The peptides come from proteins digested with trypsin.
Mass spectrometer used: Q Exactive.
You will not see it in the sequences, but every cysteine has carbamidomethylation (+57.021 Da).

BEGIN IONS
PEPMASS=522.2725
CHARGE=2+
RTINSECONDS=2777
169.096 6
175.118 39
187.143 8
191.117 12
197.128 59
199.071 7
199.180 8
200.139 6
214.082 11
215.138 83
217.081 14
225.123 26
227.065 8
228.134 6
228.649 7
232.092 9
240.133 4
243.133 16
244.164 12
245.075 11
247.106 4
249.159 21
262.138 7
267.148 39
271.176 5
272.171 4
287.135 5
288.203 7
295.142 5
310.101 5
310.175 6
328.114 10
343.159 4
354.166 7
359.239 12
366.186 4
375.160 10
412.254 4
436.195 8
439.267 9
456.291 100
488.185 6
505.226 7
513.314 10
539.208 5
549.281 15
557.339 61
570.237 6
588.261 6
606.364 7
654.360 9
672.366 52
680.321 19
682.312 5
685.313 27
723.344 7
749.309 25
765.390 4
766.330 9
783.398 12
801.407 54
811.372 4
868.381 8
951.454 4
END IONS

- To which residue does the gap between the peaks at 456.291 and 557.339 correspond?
  The gap is 101.048, which matches threonine (T), residue mass 101.048.

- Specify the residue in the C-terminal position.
  R (arginine).

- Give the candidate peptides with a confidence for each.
  1) ELEDTPAIR (0.99)

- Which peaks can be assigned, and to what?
  456.291 is y4, 215.138 is a2, 557.339 is y5, 801.407 is y7, 672.366 is y6, 175.118 is y1, 225.123 is b2-H2O, 243.133 is b2, 217.081 is int. DT, 783.398 is y7-H2O, 359.239 is y3, 245.075 is int. ED, 654.360 is y6-H2O, 439.267 is y4-NH3, 227.065 is int. ED-H2O, 354.166 is b3-H2O, 199.071 is int. DT-H2O, 288.203 is y2, 228.649 is y4++, 169.096 is int. PA, 570.237 is b5-H2O, 271.176 is y2-NH3

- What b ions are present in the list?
  b2.

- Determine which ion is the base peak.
  At m/z 456.291 the ion is y4, which denotes the last 4 residues (PAIR), charge 1+.

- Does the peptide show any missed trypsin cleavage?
  There are none.